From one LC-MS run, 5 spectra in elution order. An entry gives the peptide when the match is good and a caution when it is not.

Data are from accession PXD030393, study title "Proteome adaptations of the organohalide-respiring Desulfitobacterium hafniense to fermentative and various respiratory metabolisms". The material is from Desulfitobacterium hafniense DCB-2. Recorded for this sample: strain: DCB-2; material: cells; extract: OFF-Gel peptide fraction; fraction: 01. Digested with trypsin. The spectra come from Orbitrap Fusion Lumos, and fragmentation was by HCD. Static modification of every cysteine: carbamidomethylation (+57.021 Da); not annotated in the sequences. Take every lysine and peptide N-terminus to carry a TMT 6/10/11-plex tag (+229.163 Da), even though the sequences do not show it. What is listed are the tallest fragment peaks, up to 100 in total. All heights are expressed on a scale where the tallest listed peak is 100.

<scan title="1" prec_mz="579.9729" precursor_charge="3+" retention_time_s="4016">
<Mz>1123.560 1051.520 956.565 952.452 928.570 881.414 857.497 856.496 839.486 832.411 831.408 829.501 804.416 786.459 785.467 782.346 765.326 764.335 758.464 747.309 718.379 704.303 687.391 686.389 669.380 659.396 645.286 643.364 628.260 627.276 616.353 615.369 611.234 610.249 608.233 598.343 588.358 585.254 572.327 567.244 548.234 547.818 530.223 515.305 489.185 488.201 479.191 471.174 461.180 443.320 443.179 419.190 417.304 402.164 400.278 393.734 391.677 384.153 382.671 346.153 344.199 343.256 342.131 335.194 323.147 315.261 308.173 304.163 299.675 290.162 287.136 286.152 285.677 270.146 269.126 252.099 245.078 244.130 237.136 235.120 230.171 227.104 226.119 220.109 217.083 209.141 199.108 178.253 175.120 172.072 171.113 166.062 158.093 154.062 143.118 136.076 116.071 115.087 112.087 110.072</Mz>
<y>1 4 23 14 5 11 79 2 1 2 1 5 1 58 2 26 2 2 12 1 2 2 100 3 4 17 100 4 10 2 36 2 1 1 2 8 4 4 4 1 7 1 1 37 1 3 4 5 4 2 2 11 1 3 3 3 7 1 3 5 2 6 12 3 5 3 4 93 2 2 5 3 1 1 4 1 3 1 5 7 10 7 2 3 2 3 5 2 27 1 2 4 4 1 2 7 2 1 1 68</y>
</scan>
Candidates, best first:
* LGDTAVAVHPEDER, 99%
Modified residues: only the fixed ones
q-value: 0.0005
Fragment annotation:
ion	m/z
imm(H)	110.072
imm(R-NH3)	112.087
int AV-CO	143.118
y1-NH3	158.093
int AV	171.113
y1	175.120
int PE-CO	199.108
int VH-CO	209.141
int DT	217.083
int PE	227.104
whole tag	230.171
int HP	235.120
int VH	237.136
int ED	245.078
y2-H2O	286.152
y2-NH3	287.136
y2	304.163
int AVH	308.173
a1	315.261
y5^2+	323.147
int PED	342.131
b1	343.256
y6-H2O^2+	382.671
y6^2+	391.677
b2	400.278
y3-NH3	402.164
y3	419.190
int PEDE	471.174
int HPED	479.191
b3	515.305
y4-H2O	530.223
y4	548.234
a4	588.358
b4-H2O	598.343
b4	616.353
y5-H2O	627.276
y5-NH3	628.260
y5	645.286
a5	659.396
b5-H2O	669.380
b5	687.391
a6	758.464
y6-H2O	764.335
y6-NH3	765.326
y6	782.346
b6	786.459
a7	829.501
b7-H2O	839.486
b7	857.497
y7	881.414
a8	928.570
y8	952.452
b8	956.565
y9	1051.520

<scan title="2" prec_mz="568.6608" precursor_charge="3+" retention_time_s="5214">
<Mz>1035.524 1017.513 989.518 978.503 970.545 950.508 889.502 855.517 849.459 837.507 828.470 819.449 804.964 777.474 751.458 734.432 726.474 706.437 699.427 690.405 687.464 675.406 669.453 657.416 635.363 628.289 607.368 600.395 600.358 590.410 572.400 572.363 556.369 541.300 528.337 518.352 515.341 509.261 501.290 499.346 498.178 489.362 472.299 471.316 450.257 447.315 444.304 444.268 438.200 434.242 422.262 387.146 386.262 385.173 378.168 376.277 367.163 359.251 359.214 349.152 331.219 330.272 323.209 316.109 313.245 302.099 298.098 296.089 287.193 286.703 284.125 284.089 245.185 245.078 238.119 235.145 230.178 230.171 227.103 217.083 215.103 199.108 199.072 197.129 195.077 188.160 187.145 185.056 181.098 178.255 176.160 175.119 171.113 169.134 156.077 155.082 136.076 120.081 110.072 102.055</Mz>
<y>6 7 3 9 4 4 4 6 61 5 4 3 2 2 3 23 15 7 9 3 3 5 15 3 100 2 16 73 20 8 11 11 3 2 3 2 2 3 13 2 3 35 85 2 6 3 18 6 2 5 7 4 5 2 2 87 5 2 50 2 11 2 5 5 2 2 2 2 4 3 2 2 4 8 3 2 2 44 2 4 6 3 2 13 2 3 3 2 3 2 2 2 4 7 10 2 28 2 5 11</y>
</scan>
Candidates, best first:
* EIYVDEGPT[Dehydrated]LK, 80%
* anything else, 20%
Fragment annotation:
ion	m/z
imm(E)	102.055
imm(Y)	136.076
int GP	155.082
int T[Dehydrated]L-CO	169.134
int PT[Dehydrated]	181.098
int T[Dehydrated]L	197.129
int VD	215.103
int DE-CO	217.083
whole tag	230.171
int GPT[Dehydrated]	238.119
int DE	245.078
y2^2+	245.185
int DEG-H2O	284.089
int EGP	284.125
y3^2+	286.703
int DEG	302.099
a1	331.219
b1	359.214
y1-NH3	359.251
int EGPT[Dehydrated]	367.163
y1	376.277
int YVD	378.168
a2	444.304
b2	472.299
y2	489.362
y3	572.400
a3	607.368
b3	635.363
y4	669.453
a4	706.437
y5	726.474
b4	734.432
y6-H2O	837.507
b5	849.459
y6	855.517
a6	950.508
y7	970.545
b6	978.503
b7-H2O	1017.513
b7	1035.524

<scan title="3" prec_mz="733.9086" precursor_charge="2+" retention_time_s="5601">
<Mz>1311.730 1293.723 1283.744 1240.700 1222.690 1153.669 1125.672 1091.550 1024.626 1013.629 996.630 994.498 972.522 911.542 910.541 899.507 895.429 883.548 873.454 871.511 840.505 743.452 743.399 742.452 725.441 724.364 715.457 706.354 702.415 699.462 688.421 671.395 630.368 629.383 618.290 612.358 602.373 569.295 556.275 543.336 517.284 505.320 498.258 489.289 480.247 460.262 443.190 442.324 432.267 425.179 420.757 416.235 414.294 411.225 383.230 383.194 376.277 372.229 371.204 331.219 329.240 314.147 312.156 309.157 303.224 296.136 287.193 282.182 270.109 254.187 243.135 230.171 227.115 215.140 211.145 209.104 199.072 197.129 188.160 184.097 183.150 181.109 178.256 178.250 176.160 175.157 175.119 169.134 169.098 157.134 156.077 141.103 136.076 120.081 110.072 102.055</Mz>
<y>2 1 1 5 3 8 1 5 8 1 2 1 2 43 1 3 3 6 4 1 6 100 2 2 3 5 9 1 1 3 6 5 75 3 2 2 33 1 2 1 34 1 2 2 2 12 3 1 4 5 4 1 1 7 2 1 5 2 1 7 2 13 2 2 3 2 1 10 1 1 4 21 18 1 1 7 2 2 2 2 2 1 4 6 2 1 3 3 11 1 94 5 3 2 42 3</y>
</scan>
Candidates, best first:
* TEGILPALESAH, 99%
Modified residues: only the fixed ones
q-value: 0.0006
Fragment annotation:
ion	m/z
imm(E)	102.055
imm(H)	110.072
int PA-CO	141.103
y1	156.077
int PA	169.098
int LP-CO	183.150
y2-H2O	209.104
int LP	211.145
int LE-CO	215.140
y2	227.115
whole tag	230.171
int LE	243.135
int LPA	282.182
y3-H2O	296.136
a1	303.224
y3	314.147
b1	331.219
int PALE	411.225
y4-H2O	425.179
a2	432.267
y4	443.190
b2	460.262
a3	489.289
int PALES	498.258
b3	517.284
y5	556.275
int PALESA	569.295
a4	602.373
b4-H2O	612.358
b4	630.368
y7-H2O	706.354
a5	715.457
y7	724.364
b5-H2O	725.441
b5	743.452
b6	840.505
a7	883.548
b7	911.542
a8	996.630
b8	1024.626
a9	1125.672
b9	1153.669
b10-H2O	1222.690
b10	1240.700
a11	1283.744
b11-H2O	1293.723
b11	1311.730

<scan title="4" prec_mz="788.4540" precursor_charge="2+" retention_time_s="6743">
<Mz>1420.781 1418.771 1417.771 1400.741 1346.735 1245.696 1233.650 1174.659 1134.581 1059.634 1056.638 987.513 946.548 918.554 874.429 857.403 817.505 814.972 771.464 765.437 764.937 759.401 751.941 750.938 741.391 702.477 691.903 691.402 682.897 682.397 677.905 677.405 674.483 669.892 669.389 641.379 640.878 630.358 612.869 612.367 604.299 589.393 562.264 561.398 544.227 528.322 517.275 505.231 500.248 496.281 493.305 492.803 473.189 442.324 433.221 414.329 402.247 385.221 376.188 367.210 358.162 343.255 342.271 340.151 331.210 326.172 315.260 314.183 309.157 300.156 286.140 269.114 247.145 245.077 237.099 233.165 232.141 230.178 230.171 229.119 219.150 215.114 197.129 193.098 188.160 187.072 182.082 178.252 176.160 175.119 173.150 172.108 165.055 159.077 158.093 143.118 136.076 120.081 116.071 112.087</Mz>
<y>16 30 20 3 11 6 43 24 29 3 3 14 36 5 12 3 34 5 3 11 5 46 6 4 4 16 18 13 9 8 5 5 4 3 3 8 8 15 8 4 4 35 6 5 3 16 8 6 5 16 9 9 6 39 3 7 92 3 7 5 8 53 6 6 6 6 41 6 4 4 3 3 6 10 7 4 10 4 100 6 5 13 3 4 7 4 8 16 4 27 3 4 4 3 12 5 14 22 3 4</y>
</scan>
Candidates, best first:
* IVFIDEIDAVGR, 99%
Modified residues: only the fixed ones
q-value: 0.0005
Fragment annotation:
ion	m/z
imm(R-NH3)	112.087
imm(F)	120.081
y1-NH3	158.093
int DA-CO	159.077
y1	175.119
int DA	187.072
y2-NH3	215.114
int VF-CO	219.150
int ID	229.119
whole tag	230.171
y2	232.141
int DE	245.077
int VF	247.145
int DAV	286.140
int IDA	300.156
y3-NH3	314.183
a1	315.260
y3	331.210
int IDE-H2O	340.151
b1	343.255
int IDE	358.162
int FID	376.188
y4-NH3	385.221
y4	402.247
a2	414.329
b2	442.324
int DEID	473.189
y5-NH3	500.248
int FIDE	505.231
y5	517.275
a3	561.398
b3	589.393
y6	630.358
a4	674.483
b4	702.477
y7-H2O	741.391
y7	759.401
b5	817.505
y8-NH3	857.403
y8	874.429
a6	918.554
b6	946.548
y9	987.513
b7	1059.634
y10	1134.581
b8	1174.659
y11	1233.650
b9	1245.696

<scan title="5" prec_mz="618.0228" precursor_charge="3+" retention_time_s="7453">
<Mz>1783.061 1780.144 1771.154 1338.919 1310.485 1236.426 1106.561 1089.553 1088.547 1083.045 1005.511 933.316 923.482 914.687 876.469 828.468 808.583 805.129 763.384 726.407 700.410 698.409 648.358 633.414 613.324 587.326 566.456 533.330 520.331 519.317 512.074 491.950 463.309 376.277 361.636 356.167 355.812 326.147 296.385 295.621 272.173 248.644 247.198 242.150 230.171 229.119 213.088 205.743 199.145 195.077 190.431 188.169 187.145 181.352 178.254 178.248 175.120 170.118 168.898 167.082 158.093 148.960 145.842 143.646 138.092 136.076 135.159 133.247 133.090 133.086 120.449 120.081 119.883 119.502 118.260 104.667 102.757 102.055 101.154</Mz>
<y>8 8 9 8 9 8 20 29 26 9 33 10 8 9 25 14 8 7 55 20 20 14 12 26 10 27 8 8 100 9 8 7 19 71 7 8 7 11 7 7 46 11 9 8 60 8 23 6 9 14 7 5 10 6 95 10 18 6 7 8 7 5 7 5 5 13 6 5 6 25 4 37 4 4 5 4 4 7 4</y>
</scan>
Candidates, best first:
* W[Trp->Kynurenin]LDDLETLLGSK, 90%
Modified residues: oxidation to kynurenine on W1
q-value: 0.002
Fragment annotation:
ion	m/z
imm(E)	102.055
whole tag	230.171
y1	376.277
y2	463.309
y3	520.331
b2	533.330
y4	633.414
b3	648.358
b4	763.384
b5	876.469
b6	1005.511
b7-H2O	1088.547
b7-H2O iso1	1089.553
b7	1106.561